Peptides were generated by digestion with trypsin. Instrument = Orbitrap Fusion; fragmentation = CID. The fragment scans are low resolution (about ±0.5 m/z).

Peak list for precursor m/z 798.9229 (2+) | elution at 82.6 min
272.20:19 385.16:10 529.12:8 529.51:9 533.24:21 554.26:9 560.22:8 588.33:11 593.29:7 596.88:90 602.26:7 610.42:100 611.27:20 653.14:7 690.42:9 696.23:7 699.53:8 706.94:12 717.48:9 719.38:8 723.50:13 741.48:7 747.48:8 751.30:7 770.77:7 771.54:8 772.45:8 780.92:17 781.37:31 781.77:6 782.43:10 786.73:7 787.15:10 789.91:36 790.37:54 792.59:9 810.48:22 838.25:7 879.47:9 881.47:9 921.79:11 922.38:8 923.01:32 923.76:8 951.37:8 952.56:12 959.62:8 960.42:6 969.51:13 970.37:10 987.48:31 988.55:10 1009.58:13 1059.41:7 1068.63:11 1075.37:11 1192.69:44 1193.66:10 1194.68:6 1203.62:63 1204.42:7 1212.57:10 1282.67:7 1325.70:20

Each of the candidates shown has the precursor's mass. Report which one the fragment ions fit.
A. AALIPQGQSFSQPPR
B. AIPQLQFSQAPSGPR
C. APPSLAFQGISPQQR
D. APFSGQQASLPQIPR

Best fit: D
The matched b and y ions number 2 for A, 3 for B, 0 for C and 13 for D.

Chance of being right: 99%
Peak assignments: [(272.20, "y2"), (610.42, "y5"), (723.50, "y6"), (810.48, "y7"), (881.47, "y8"), (1009.58, "y9"), (588.33, "b6"), (987.48, "b10"), (1212.57, "b12"), (1325.70, "b13"), (593.29, "y5-NH3"), (792.59, "y7-H2O"), (385.16, "b4-H2O"), (969.51, "b10-H2O"), (560.22, "a6"), (790.37, "precursor-H2O^2"), (611.27, "y5 iso1"), (970.37, "b10-H2O iso1"), (988.55, "b10 iso1")]